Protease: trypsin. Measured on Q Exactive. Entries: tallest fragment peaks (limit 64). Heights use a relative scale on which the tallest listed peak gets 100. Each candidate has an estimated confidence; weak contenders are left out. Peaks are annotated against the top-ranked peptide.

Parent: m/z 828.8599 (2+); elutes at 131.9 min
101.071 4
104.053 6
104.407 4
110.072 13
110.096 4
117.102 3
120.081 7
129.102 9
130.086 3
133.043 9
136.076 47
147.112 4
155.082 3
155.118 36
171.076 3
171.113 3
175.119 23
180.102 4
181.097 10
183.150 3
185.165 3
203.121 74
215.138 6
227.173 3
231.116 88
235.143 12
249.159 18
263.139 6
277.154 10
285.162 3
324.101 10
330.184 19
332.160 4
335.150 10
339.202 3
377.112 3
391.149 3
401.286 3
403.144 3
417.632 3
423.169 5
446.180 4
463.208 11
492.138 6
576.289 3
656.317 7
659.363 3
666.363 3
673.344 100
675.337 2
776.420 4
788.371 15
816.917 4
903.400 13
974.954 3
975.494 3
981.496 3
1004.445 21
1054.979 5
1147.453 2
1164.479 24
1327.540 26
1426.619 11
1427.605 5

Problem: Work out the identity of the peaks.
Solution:
101.071	immonium Q
104.053	immonium M
133.043	immonium C(cam)
136.076	immonium Y
175.119	y1+
203.121	a2+
231.116	b2+
235.143	internal VY-CO
263.139	internal VY
324.101	internal YC(cam)
330.184	b3+
335.150	y2+
339.202	internal PIQ
377.112	internal C(cam)TD
423.169	internal VYC(cam)
446.180	y3-NH3+
463.208	y3+
492.138	internal C(cam)TDD
576.289	y4+
656.317	y5-NH3+
673.344	y5+
788.371	y6+
903.400	y7+
1004.445	y8+
1147.453	y9-NH3+
1164.479	y9+
1327.540	y10+
1426.619	y11+

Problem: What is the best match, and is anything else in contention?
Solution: VMVYC(cam)TDDPIQC(cam)R
Chance of being right: 99%

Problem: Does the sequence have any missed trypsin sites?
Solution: No, none.